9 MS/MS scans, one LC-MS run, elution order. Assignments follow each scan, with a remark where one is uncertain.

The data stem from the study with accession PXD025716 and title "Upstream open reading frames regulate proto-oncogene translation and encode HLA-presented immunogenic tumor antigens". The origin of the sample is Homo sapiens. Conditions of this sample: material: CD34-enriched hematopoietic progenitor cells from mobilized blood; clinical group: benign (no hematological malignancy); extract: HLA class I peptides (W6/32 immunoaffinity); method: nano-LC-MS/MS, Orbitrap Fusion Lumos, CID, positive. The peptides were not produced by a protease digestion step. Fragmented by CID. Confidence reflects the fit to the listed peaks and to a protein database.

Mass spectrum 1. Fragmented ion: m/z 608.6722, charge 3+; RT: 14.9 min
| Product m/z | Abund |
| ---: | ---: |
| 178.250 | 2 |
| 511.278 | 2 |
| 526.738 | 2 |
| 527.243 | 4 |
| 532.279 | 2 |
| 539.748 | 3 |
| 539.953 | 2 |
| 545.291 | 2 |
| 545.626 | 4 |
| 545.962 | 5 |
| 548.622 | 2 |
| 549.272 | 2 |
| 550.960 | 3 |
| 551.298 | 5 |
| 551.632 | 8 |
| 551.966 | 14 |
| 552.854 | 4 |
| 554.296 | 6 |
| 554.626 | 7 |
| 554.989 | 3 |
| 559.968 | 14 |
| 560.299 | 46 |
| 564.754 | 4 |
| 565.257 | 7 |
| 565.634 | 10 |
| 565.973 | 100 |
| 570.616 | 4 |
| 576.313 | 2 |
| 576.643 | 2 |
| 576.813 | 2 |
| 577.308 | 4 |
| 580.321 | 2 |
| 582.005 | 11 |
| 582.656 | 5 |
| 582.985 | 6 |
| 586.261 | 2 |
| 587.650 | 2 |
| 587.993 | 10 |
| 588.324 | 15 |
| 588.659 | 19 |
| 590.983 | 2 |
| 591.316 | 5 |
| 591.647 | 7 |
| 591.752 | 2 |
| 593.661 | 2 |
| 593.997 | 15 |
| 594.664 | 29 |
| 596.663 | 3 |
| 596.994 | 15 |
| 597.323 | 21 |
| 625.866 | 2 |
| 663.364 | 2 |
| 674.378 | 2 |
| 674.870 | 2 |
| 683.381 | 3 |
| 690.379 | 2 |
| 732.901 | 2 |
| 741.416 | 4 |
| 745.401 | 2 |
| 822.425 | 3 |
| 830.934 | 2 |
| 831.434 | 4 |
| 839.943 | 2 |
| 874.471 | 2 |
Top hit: WRRWHRRVNTTQK
Certainty: 90%
Not ruled out: n/a
Backbone bonds with an ion: 6 of 12
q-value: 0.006
Taxon: Homo sapiens
Matched peaks: 591.316 [y5], 663.364 [y10^2], 674.378 [b9^2], 690.379 [y6], 732.901 [y11-NH3^2], 741.416 [y11^2], 822.425 [b5], 830.934 [b12-NH3^2], 831.434 [b12-NH3^2 13C]

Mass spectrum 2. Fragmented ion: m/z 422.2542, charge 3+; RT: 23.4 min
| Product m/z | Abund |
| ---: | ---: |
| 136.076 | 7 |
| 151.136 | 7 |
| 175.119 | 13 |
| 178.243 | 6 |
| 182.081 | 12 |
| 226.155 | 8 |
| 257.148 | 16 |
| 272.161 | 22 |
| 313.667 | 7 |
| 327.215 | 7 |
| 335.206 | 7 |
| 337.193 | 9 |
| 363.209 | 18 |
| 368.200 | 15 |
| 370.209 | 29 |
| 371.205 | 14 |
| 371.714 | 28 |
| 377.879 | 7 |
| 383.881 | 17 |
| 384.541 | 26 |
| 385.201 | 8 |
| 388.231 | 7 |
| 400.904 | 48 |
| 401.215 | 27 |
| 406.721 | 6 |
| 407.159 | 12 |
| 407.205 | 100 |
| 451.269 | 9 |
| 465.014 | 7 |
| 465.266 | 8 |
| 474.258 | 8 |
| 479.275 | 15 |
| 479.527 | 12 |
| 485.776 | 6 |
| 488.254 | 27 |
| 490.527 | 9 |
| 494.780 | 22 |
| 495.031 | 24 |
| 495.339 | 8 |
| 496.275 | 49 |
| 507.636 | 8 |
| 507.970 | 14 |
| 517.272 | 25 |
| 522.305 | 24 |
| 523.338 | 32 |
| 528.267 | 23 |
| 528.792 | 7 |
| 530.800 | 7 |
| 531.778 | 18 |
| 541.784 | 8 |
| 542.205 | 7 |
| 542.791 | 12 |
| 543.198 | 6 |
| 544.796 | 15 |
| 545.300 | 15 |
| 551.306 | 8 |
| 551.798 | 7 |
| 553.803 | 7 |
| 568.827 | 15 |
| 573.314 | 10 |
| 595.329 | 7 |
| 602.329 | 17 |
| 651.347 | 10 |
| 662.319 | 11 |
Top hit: GRLPVPKEVNR
Certainty: 80%
Not ruled out: n/a
Matched peaks: 175.119 [y1], 327.215 [b3], 371.205 [y3-NH3], 371.714 [y6^2], 388.231 [y3], 495.339 [a5], 517.272 [y4], 523.338 [b5]

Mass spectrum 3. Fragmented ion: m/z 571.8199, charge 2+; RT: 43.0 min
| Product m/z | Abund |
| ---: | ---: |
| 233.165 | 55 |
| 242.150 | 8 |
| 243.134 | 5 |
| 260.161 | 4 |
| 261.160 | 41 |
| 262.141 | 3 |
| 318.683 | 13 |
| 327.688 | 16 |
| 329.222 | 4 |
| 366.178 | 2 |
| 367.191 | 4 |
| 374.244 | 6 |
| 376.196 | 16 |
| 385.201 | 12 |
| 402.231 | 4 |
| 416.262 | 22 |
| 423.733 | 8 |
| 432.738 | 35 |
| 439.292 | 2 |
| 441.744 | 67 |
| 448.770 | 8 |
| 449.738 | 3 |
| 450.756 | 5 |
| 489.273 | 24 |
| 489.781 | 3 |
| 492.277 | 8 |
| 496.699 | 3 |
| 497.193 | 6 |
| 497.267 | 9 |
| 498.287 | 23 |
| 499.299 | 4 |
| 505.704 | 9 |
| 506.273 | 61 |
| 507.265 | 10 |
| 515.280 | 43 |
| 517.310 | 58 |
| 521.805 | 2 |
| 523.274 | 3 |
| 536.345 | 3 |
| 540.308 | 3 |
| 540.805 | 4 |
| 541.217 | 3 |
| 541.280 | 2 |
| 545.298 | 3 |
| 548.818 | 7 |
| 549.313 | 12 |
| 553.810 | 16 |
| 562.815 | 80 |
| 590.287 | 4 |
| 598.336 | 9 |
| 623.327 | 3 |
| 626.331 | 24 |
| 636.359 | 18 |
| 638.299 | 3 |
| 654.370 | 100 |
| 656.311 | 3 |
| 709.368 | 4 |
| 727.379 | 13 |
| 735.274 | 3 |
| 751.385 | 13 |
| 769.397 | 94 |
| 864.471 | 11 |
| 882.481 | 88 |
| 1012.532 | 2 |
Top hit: LFLSHREGAI
Certainty: 80%
Not ruled out: LFLSHERGAI - 15%
Matched peaks under the best match: 233.165 [a2], 242.150 [y3-H2O], 260.161 [y3], 261.160 [b2], 374.244 [b3], 376.196 [y7-H2O^2], 385.201 [y7^2], 432.738 [y8-H2O^2], 441.744 [y8^2], 497.267 [b9-H2O^2], 506.273 [b9^2], 515.280 [y9^2], 562.815 [p-H2O^2], 598.336 [b5], 751.385 [y7-H2O], 769.397 [y7], 864.471 [y8-H2O], 882.481 [y8], 1012.532 [y9-NH3]

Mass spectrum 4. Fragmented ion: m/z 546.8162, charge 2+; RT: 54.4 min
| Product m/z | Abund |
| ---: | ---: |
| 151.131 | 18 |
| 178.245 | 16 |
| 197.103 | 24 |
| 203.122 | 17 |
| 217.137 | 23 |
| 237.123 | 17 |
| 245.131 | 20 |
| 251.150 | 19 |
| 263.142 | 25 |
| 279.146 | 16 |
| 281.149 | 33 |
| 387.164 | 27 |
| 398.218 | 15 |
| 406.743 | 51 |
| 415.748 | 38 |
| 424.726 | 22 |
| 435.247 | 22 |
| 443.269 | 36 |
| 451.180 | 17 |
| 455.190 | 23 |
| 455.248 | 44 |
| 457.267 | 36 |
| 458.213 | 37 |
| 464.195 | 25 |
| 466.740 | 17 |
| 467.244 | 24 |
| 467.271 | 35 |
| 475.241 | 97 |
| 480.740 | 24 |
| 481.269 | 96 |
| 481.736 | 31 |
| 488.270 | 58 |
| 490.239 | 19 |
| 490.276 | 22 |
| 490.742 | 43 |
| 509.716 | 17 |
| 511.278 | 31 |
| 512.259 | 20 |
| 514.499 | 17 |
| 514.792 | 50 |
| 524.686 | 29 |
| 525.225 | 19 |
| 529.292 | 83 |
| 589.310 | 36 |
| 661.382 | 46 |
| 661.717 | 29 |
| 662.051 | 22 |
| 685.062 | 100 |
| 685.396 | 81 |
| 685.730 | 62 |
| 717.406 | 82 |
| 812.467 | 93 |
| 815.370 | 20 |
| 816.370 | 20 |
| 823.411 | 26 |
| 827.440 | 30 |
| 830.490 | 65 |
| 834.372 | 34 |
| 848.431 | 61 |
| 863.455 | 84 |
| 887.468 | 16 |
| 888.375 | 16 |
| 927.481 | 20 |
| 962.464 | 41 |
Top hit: FRDGLKLML
Certainty: 75%
Not ruled out: n/a
Matched peaks: 245.131 [y2-H2O], 263.142 [y2], 406.743 [b7-H2O^2], 415.748 [b7^2], 458.213 [b4-H2O], 481.269 [b8^2], 589.310 [b5], 717.406 [b6], 830.490 [b7]

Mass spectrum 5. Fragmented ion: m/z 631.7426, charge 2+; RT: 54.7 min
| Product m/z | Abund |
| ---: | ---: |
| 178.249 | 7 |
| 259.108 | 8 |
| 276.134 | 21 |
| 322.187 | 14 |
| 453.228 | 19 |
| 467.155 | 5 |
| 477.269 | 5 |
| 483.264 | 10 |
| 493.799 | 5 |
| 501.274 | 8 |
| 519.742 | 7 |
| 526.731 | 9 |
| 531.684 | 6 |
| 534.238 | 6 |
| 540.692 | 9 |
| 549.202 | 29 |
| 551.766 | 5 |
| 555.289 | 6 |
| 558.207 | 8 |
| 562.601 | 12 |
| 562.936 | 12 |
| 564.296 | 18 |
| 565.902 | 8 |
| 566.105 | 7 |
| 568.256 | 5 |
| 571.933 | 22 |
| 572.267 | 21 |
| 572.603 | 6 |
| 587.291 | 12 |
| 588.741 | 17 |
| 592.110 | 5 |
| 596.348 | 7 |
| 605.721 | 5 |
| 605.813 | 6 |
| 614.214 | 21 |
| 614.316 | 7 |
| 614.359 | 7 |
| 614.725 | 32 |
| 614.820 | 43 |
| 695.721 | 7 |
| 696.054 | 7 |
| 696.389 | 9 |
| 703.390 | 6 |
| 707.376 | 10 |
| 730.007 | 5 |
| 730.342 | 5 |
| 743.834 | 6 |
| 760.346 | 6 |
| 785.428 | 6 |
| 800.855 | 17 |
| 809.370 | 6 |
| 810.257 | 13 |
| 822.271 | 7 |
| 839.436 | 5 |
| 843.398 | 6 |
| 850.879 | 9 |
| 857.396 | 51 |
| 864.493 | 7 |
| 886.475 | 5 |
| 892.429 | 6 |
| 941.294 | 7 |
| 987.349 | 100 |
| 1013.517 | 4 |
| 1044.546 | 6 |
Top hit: unassigned

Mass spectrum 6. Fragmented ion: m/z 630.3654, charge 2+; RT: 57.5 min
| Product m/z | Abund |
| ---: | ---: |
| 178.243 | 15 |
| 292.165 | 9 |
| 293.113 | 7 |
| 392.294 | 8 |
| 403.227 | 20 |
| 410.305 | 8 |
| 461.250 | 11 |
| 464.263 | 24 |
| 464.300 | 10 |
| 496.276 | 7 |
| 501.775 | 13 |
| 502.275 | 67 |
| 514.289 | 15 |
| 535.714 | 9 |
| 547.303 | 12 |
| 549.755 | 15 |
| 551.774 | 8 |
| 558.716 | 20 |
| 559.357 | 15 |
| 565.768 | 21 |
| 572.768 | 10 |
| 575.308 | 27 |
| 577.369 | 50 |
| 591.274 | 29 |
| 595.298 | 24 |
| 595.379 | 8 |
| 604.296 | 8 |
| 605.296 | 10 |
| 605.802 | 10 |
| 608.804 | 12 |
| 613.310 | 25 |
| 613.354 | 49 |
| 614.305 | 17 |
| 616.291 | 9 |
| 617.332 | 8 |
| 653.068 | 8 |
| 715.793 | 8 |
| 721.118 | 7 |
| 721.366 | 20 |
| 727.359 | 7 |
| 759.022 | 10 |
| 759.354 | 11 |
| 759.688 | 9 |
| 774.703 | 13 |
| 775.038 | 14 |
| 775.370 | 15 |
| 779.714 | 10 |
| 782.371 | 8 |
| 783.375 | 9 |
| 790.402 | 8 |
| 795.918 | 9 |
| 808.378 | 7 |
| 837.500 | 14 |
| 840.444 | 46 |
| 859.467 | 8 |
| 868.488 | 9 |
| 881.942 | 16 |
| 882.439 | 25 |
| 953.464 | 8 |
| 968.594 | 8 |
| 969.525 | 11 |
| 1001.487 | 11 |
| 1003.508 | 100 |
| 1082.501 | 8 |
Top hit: no reliable match

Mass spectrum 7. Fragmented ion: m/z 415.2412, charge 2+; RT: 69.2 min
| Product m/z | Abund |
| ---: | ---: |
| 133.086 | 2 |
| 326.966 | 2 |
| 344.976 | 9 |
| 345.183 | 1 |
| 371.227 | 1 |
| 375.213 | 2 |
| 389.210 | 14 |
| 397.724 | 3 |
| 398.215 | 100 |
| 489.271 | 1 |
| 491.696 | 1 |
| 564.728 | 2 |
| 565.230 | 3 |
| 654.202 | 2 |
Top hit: unknown

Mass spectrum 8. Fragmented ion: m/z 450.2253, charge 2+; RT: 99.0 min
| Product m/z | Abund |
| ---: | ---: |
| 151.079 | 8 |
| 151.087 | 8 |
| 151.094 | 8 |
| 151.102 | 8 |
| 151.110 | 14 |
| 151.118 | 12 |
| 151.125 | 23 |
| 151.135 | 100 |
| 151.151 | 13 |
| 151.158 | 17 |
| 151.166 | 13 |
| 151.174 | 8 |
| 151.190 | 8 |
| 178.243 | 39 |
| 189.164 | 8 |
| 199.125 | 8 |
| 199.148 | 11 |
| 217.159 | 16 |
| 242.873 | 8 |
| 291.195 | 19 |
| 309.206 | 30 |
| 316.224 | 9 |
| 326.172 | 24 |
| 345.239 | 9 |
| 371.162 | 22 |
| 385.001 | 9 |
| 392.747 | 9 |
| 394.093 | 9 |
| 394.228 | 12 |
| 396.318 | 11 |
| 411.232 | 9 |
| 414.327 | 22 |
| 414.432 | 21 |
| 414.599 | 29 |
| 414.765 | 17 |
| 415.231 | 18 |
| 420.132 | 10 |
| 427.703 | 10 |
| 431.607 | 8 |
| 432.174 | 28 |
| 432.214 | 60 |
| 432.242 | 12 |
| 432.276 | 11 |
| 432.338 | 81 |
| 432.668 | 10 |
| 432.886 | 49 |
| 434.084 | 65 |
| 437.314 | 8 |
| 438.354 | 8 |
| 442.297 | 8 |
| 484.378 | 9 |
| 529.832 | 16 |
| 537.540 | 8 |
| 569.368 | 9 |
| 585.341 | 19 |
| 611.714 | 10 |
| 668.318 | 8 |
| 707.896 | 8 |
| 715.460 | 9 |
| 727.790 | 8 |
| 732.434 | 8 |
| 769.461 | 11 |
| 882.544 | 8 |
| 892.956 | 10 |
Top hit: unknown

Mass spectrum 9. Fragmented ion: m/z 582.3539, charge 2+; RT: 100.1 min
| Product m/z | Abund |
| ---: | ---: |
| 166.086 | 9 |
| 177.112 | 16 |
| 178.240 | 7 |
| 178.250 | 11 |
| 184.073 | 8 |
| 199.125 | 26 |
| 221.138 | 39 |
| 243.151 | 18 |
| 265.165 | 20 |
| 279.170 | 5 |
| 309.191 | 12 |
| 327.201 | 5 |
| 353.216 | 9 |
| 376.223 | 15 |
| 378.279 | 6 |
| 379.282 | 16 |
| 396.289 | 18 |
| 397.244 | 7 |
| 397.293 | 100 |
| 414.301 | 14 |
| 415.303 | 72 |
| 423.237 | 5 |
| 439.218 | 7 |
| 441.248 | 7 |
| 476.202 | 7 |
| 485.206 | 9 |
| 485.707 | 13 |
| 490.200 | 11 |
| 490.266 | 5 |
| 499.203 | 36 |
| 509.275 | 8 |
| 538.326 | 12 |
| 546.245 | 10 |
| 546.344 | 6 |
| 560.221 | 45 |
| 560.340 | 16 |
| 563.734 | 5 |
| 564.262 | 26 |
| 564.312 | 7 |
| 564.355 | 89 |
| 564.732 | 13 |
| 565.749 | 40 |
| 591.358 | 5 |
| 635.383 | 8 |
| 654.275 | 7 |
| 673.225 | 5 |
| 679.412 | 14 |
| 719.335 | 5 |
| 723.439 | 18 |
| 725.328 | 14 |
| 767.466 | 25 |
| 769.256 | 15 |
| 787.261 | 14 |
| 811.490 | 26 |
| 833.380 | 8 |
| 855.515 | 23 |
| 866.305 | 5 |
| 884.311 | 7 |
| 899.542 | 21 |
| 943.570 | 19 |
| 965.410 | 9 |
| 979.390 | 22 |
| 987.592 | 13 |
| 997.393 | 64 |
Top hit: not identified